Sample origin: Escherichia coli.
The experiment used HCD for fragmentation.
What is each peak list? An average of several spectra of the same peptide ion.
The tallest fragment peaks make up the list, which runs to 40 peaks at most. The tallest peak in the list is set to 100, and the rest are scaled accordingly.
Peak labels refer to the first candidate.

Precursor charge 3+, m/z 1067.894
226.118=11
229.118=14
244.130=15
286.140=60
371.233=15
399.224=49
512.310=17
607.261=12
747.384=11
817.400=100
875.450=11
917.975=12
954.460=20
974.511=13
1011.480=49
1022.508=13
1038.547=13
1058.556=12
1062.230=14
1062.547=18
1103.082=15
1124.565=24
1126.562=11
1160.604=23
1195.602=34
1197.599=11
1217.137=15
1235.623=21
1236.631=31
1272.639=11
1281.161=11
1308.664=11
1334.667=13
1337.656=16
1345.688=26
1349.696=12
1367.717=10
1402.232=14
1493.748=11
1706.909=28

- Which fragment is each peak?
  229.118 is b2; 286.140 is b3; 371.233 is a4; 399.224 is b4; 512.310 is b5; 607.261 is y6; 747.384 is y16²⁺; 817.400 is y8; 917.975 is y19²⁺; 954.460 is y9; 974.511 is y20²⁺; 1011.480 is y10; 1062.230 is precursor-NH3³⁺; 1062.547 is precursor-NH3³⁺+i; 1103.082 is y22²⁺; 1124.565 is y11; 1126.562 is b10; 1160.604 is y23²⁺; 1195.602 is y12; 1217.137 is y24²⁺; 1272.639 is y25-NH3²⁺; 1281.161 is y25²⁺; 1345.688 is y26²⁺; 1402.232 is y27²⁺; 1493.748 is y16

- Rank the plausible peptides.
  DLGLIEQIDEKINLNGGAIALGHPLGC(cam)SGAR
Assignment confidence: 0.99

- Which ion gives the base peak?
  That peak, m/z 817.400, is y8: the last 8 residues (PLGCSGAR), charge 1+.

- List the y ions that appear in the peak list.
  y6, y8, y9, y10, y11, y12, y16, y19, y20, y22, y23, y24, y25, y26 and y27.